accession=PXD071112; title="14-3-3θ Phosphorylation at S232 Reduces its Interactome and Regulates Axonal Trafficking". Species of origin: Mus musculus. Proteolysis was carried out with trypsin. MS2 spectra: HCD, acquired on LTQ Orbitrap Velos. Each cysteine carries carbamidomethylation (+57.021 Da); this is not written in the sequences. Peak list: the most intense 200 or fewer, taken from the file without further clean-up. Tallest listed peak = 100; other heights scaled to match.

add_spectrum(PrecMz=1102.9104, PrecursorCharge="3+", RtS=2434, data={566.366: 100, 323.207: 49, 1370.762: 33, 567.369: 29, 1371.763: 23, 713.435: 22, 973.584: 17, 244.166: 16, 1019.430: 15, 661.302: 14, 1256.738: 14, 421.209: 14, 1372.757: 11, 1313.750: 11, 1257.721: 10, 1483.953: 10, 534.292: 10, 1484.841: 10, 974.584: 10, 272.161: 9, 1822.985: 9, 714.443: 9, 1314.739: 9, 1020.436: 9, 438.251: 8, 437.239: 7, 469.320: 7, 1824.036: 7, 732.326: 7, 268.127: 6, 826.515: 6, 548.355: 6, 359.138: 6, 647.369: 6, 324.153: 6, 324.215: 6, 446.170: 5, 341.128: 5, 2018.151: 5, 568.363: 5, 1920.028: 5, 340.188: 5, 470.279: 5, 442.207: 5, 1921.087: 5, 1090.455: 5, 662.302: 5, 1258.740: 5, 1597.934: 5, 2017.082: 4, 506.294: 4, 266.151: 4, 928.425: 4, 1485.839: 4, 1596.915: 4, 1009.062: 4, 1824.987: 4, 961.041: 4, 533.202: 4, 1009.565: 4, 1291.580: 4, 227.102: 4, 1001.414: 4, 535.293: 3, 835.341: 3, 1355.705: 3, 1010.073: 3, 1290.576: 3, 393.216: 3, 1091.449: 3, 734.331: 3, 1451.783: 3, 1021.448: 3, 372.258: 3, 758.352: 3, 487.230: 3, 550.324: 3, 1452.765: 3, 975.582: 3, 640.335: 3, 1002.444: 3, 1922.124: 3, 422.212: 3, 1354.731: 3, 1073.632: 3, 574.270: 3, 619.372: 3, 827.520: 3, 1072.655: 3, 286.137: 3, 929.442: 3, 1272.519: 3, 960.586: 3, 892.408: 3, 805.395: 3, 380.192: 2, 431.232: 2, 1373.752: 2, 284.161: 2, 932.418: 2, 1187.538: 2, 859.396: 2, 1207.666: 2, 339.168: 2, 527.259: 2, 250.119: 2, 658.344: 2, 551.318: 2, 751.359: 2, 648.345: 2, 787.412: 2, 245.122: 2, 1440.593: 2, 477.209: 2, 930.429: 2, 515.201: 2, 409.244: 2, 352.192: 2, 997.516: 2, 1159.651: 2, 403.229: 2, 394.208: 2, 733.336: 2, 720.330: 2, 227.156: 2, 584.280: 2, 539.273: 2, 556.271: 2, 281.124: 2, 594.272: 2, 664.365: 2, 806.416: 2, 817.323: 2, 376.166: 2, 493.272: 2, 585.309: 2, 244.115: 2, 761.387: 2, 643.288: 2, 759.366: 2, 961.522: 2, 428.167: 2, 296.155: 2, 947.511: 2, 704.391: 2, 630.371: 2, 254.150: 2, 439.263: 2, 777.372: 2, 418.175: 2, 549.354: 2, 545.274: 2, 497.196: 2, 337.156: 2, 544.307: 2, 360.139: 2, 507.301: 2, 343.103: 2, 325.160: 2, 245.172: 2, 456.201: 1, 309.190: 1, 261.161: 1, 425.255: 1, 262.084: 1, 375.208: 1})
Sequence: TVAPSTCSKPTCPPPELLGGPSVFIFPPKPK
Match confidence: 90%
Calculated mass: 3305.7192 Da
Share of listed intensity explained: 57%
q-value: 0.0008
Precursor neutral mass: 3305.709 Da
Order taken from the database: T1-A3, P4-C12, P13-L18, P21-S22, P30-K31
Peak identities:
244.17: y2
254.15: b3-H2O
266.15: internal-PSV-H2O
268.13: internal-PST-H2O
272.16: b3
284.16: internal-PSV
286.14: internal-PST
323.21: internal-PPK
324.15: internal-PPE
340.19: internal-PEL
341.13: internal-PTC-H2O
359.14: internal-PTC
360.14: internal-PTC 13C
372.26: y3
376.17: internal-CSK
421.21: internal-PPPE
422.21: internal-PPPE 13C
437.24: internal-PPEL
446.17: internal-PSTC
469.32: y4
470.28: internal-FPPK
477.21: internal-TCSK
487.23: internal-KPTC
533.20: internal-PSTCS
534.29: internal-PPPEL
535.29: internal-PPPEL 13C
539.27: b6-H2O
550.32: internal-PPELL
566.37: y5
567.37: y5 13C
713.44: y6
714.44: y6 13C
734.33: b14-NH3++
826.52: y7
827.52: y7 13C
973.58: y8
974.58: y8 13C
975.58: y8 13C2
1009.06: y19++
1009.57: y19++ 13C
1010.07: y19++ 13C2
1072.66: y9
1256.74: y11
1290.58: b12
1291.58: b12 13C
1313.75: y12
1370.76: y13
1371.76: y13 13C
1372.76: y13 13C2
1373.75: y13 13C3